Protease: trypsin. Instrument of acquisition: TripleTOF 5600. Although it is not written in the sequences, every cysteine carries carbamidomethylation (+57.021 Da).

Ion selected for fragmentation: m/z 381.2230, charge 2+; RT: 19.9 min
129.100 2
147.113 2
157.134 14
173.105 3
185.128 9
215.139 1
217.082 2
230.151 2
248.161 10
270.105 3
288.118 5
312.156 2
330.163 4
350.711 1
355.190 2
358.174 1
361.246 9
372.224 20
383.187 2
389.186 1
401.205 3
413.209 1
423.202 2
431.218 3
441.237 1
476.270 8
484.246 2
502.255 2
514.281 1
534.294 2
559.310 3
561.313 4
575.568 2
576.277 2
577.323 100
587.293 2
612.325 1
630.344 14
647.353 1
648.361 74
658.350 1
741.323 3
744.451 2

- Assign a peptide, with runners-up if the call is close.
  * LATDLTK: 0.99

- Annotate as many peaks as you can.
    147.11 y1
  157.13 a2
  185.13 b2
  215.14 LT internal
  217.08 TD internal
  230.15 y2-18
  248.16 y2
  288.12 ATD internal
  361.25 y3
  372.22 precursor-18^2
  383.19 b4-18
  401.21 b4
  476.27 y4
  514.28 b5
  559.31 y5-18
  577.32 y5
  630.34 y6-18
  648.36 y6

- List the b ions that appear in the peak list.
  b2, b4 and b5.

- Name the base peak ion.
  m/z 577.323 is identified as y5, representing the last 5 residues (TDLTK), charge 1+.

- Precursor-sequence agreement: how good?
  The theoretical value, m/z 381.2238, yields a relative error of -2.1 ppm.